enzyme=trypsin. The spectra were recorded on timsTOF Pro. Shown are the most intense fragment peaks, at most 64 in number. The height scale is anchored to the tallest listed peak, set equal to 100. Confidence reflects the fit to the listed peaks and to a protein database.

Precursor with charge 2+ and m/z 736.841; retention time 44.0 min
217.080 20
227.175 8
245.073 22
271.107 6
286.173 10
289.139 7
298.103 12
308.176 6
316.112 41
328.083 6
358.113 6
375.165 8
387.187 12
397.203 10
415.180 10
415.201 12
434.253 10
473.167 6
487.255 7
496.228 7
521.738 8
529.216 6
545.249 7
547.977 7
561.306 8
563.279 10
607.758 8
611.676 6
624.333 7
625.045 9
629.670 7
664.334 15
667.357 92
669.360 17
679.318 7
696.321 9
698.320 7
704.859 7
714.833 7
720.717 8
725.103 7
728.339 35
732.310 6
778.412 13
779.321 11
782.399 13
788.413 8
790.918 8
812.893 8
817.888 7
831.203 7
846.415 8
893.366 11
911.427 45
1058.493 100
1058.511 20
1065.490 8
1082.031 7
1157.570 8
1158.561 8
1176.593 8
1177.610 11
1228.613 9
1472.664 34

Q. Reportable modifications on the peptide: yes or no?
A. No, nothing to report.

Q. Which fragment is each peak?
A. 667.357 is y5, 911.427 is y7 +ED, 1058.493 is y8 +F, 1157.570 is y9 +V, 1228.613 is y10 +A, 679.318 is y11++ +E, 245.073 is b2 +DE, 316.112 is b3 +A, 415.180 is b4 +V, 298.103 is b3-H2O, 217.080 is a2, 387.187 is a4, 728.339 is precursor-NH3++, 1472.664 is precursor

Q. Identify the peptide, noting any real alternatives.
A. DEAVFEDPFTFR, confident

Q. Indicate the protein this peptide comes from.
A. Cytochrome P450 (CCNA_02579, A0A0H3CA52), residues 344 to 355.

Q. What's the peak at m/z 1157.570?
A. m/z 1157.570 is identified as y9, representing the last 9 residues (VFEDPFTFR), charge 1+.

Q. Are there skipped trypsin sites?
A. No missed sites.